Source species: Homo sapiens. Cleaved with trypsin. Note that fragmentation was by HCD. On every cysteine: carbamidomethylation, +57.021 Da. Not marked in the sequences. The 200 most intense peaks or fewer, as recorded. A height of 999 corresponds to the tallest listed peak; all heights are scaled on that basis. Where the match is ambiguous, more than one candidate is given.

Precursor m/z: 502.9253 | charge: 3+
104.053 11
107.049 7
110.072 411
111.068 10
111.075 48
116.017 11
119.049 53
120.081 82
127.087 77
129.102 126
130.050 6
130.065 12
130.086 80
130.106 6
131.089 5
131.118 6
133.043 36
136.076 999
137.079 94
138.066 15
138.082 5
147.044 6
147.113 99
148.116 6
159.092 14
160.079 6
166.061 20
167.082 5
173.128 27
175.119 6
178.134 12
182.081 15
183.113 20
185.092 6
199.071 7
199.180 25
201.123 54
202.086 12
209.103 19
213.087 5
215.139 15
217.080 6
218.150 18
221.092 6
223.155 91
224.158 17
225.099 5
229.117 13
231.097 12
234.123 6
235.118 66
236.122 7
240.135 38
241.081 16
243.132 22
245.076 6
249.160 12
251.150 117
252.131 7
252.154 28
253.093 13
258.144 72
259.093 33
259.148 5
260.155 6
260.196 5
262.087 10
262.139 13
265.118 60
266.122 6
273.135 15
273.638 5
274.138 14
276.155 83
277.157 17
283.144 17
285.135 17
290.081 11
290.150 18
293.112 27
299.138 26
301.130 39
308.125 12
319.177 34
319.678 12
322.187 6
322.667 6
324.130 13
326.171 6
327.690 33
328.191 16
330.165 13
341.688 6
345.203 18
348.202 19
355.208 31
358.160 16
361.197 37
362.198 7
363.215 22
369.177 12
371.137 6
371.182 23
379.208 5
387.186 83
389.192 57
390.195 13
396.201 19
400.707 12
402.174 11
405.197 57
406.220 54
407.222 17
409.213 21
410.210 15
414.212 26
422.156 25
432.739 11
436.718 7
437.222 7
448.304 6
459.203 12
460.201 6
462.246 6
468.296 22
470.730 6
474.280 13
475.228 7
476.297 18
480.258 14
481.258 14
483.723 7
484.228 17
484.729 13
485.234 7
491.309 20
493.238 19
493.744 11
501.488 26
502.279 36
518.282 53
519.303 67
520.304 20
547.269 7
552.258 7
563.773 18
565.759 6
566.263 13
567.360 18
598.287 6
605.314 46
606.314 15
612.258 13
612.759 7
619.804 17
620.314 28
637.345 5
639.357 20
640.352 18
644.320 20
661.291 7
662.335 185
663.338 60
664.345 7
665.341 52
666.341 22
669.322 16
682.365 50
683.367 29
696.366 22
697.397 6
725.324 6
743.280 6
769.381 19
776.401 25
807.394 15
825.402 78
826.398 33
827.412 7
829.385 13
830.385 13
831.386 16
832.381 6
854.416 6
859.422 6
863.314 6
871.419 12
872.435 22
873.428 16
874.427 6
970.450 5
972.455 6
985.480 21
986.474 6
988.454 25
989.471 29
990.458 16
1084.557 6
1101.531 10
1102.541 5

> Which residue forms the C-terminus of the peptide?
K (lysine).

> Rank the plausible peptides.
[Carbamyl]-KPHIYYGSLEEK (near certain)

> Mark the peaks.
110.072 [imm. H], 111.075 [imm. H 13C], 129.102 [y1-H2O], 130.065 [y2-NH3 2+], 130.086 [y1-NH3], 131.089 [y1-NH3 13C], 136.076 [imm. Y], 137.079 [imm. Y 13C], 138.082 [imm. Y 13C2], 147.113 [y1], 148.116 [y1 13C], 173.128 [int. SL-CO], 183.113 [int. SL-H2O], 201.123 [int. SL], 215.139 [int. LE-CO], 221.092 [int. YG], 231.097 [int. EE-CO], 235.118 [int. PH], 236.122 [int. PH 13C], 241.081 [int. EE-H2O], 243.132 [int. LE], 251.150 [b2-H2O], 252.131 [b2-NH3], 252.154 [b2-H2O 13C], 258.144 [y2-H2O], 259.093 [int. EE], 259.148 [y2-H2O 13C], 260.155 [b4 2+], 276.155 [y2], 277.157 [y2 13C], 308.125 [int. YGS], 322.667 [y6-H2O 2+], 330.165 [int. SLE], 341.688 [b5 2+], 348.202 [int. PHI], 387.186 [y3-H2O], 389.192 [b3-NH3], 390.195 [b3-NH3 13C], 405.197 [y3], 406.220 [b3], 407.222 [b3 13C], 414.212 [b6-H2O 2+], 491.309 [a4], 518.282 [y4], 519.303 [b4], 520.304 [b4 13C], 605.314 [y5], 606.314 [y5 13C], 619.804 [y10 2+], 644.320 [y6-H2O], 662.335 [y6], 663.338 [y6 13C], 664.345 [y6 13C2], 665.341 [b5-NH3], 666.341 [b5-NH3 13C], 682.365 [b5], 683.367 [b5 13C], 807.394 [y7-H2O], 825.402 [y7], 826.398 [y7 13C], 827.412 [b6-H2O], 970.450 [y8-H2O], 972.455 [b8-NH3], 988.454 [y8], 1084.557 [b9-H2O]

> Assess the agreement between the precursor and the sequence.
Calc. m/z 502.9244, error +1.7 ppm.

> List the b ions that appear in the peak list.
b3, b4 and b5.

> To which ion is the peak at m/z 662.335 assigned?
The signal at m/z 662.335 is annotated y6: the last 6 residues (GSLEEK), charge 1+.